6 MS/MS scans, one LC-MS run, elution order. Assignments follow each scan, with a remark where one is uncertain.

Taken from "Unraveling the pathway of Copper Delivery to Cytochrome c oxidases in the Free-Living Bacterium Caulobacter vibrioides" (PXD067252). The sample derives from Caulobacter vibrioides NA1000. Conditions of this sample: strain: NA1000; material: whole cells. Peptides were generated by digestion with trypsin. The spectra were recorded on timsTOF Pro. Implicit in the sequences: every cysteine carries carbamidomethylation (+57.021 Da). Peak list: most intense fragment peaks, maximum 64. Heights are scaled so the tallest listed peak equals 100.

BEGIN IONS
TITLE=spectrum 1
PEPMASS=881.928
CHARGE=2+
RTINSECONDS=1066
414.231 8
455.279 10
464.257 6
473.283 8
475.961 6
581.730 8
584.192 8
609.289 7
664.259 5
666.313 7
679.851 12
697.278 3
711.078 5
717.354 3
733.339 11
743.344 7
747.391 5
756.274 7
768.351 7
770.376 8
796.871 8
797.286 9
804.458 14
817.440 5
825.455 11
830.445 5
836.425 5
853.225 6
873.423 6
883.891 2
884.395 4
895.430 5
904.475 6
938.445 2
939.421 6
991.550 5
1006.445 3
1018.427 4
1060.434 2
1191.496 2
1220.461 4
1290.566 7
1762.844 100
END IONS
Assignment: GLKN(+0.98)DHTDGHVDNLAR
Assignment confidence: medium, 65%
Next best: none in contention
Ion assignments:
y4	473.283
y14²⁺	796.871
b4	414.231
b6	666.313
b9	939.421
b12	1290.566
y11-NH3²⁺	609.289
precursor-NH3²⁺	873.423
precursor	1762.844

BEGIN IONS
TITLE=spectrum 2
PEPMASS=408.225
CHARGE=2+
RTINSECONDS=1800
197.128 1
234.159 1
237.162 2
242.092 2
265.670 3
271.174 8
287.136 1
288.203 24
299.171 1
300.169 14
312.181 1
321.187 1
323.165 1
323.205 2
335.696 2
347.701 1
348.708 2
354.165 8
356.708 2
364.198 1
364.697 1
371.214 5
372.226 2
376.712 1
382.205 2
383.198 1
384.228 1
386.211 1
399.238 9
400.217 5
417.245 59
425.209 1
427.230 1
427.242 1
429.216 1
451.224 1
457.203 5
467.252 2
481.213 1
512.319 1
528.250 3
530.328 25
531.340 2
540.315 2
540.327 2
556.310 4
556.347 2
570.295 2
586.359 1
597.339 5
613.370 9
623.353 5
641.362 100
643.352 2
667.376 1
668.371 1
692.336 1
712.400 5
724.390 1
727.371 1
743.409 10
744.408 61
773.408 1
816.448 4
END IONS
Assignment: no reliable match

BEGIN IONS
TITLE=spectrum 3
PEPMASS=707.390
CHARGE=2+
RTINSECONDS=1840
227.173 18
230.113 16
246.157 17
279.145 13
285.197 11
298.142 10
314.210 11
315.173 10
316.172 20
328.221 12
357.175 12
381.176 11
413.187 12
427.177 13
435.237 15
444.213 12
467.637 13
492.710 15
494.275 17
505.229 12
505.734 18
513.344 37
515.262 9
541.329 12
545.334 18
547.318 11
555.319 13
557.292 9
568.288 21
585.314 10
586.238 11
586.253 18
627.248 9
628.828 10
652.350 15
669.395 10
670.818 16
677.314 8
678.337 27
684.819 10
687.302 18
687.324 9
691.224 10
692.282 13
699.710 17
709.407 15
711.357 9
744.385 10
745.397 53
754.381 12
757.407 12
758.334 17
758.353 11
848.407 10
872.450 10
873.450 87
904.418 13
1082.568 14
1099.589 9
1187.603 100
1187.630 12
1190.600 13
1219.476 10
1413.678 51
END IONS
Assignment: unidentified

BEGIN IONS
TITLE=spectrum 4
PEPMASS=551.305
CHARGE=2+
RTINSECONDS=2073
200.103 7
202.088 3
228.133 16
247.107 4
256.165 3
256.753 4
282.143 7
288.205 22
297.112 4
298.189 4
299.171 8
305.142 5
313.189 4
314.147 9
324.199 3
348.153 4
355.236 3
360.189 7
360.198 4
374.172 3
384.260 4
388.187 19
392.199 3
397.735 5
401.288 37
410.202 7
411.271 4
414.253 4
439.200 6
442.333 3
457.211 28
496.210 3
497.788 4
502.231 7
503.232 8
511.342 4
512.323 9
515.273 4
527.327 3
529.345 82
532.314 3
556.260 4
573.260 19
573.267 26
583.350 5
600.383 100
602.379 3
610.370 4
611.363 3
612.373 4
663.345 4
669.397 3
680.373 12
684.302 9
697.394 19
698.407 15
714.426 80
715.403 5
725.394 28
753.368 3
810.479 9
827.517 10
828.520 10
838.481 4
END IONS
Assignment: (-18.01)-EYLNAQILR
Assignment confidence: medium, 75%
Next best: none in contention
Ion assignments:
y2	288.205
y3	401.288
y4	529.345
y5	600.383
y6	714.426
y7	827.517
y7²⁺	414.253
b3	388.187
b4	502.231
b5	573.267
y3-NH3	384.260
y4-NH3	512.323
y5-NH3	583.350
y6-NH3	697.394
y7-NH3	810.479
b6-NH3	684.302
a2	247.107
a3	360.189
int. AQ	200.103
int. LN	228.133
int. LNA	299.171
int. AQI	313.189
int. NAQ	314.147
int. QIL	355.236
y7 isotope	828.520

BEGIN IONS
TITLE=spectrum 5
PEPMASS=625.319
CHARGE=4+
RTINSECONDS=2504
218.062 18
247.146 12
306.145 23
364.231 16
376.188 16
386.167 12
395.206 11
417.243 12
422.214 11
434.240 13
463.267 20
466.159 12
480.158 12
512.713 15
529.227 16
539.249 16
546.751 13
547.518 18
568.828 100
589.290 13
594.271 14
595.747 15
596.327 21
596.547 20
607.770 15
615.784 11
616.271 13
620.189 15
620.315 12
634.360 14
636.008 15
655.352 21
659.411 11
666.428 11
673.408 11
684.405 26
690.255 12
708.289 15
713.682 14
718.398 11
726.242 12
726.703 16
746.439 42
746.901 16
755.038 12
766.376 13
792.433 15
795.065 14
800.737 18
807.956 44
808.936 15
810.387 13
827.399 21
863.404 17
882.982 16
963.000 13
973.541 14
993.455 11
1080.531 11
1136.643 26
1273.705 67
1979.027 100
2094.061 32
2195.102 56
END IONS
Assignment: VGFTN(+0.98)GCFDLLHPGHVSLLSQAK
Assignment confidence: medium, 75%
Next best: none in contention
Ion assignments:
y6	659.411
y7	746.439
y11	1136.643
y11²⁺	568.828
y12	1273.705
y15²⁺	807.956
y18	1979.027
y19	2094.061
y20	2195.102
int. GFT	306.145
int. FDL	376.188
int. N(+0.98)GCF	480.158

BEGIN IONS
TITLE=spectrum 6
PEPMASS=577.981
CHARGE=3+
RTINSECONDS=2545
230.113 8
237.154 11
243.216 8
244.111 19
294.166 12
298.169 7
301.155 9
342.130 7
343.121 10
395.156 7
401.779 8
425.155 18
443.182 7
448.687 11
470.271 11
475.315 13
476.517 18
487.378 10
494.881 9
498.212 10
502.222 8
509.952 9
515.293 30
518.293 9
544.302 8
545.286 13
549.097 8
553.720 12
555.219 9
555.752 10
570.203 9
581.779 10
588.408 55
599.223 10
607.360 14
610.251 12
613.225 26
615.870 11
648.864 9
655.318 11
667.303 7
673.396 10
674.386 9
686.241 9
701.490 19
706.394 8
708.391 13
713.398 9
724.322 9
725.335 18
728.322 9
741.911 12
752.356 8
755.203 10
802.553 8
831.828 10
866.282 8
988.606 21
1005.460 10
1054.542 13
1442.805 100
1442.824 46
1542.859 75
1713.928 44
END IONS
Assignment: GMTPDQ(+0.98)LADTLISLKK
Assignment confidence: fairly high, 90%
Next best: GMTPDQLADTLISLKK with an M+1 precursor [very low, 10%]
The 1 Da shift has two readings: isotope or deamidation.
Monoisotopic mass: 1730.9124 Da; Source protein: Large ribosomal subunit protein uL29 (rpmC, B8H4E2); Order taken from the database: G1-M2, Q6-L7, A8-D9, S13-K16
Ion assignments (best match):
y4	475.315
y5	588.408
y6	701.490
y7	802.553
y7²⁺	401.779
y9	988.606
y11²⁺	615.870
y12²⁺	673.396
y13	1442.805
y14³⁺	515.293
y11-NH3²⁺	607.360
y13-NH3²⁺	713.398
b6-H2O	613.225
int. PDQ(+0.98)	342.130